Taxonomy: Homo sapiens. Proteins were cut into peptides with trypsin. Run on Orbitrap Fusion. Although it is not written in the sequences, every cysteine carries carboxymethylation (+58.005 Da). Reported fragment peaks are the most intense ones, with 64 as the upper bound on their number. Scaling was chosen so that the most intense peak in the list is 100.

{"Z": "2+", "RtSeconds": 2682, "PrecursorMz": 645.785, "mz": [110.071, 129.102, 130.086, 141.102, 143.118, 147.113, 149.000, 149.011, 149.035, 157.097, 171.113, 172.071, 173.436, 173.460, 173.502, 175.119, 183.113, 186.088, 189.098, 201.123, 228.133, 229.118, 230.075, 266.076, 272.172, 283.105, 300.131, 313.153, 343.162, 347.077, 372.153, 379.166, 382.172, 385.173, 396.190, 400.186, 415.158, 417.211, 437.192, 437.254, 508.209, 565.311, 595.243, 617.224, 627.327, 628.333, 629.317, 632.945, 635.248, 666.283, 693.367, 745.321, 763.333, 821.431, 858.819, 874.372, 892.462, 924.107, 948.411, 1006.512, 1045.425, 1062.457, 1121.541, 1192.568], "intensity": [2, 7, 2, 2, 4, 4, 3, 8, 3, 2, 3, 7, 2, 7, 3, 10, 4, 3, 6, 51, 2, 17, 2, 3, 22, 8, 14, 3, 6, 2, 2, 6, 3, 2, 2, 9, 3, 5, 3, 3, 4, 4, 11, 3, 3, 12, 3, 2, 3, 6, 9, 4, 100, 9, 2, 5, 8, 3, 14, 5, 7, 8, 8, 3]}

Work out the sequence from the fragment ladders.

The precursor has m/z 645.785 and charge 2+, which gives a neutral mass of 1289.555 Da.

The y series is read from the C-terminus and starts from water plus a proton (19.018):
y1 147.113: +128.095 = K
y3 379.166: +232.053 = perhaps A + C(+58.01) (order unknown)
y4 508.209: +129.043 = E
y5 595.243: +87.034 = S
y6 666.283: +71.040 = A
y7 763.333: +97.050 = P
y9 948.411: +185.078 = perhaps A + N, or G + Q (order unknown)
y10 1062.457: +114.046 = N
Between the last y ion and the whole peptide (MH+): 228.11 = perhaps D + L/I, or E + V, or M + P, or N + N (order unknown)

b series | from N-terminus | start H+ (1.007):
b2 229.118: +228.111 = perhaps D + L/I, or E + V, or M + P (order unknown)
b3 343.162: +114.044 = N
b4 400.186: +57.024 = G

Joining the ladders at b 400.186 and y 763.333: 128.05 = Q

Sequence with mass gaps: <gap 228.111>NGQPASE<gap 232.053>K.

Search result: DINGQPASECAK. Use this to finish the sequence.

228.111 Da is DI, whose residues add up to 228.111.
232.053 Da is C[Carboxymethyl]A, whose residues add up to 232.052.
Calculated mass 1289.556 Da; observed 1289.555 Da.

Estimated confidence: 99%
Fragment assignments: 129.102 = y1-18, 130.086 = y1-17, 147.113 = y1, 172.071 = internal NG, 186.088 = internal GQ, 201.123 = a2, 228.133 = internal IN, 229.118 = b2, 300.131 = internal NGQ, 343.162 = b3, 379.166 = y3, 382.172 = y7(2+), 385.173 = internal PASE, 400.186 = b4, 437.192 = y8-18(2+), 508.209 = y4, 595.243 = y5, 617.224 = internal PASECA, 666.283 = y6, 745.321 = y7-18, 763.333 = y7, 874.372 = y8-17, 948.411 = y9, 1045.425 = y10-17, 1062.457 = y10
Probable second peptide in the scan: VADNAQQQYVR [z=2] - 171.113 = b2, 175.119 = y1, 437.254 = y3, 565.311 = y4, 693.367 = y5, 821.431 = y6, 892.462 = y7, 1006.512 = y8, 1121.541 = y9, 1192.568 = y10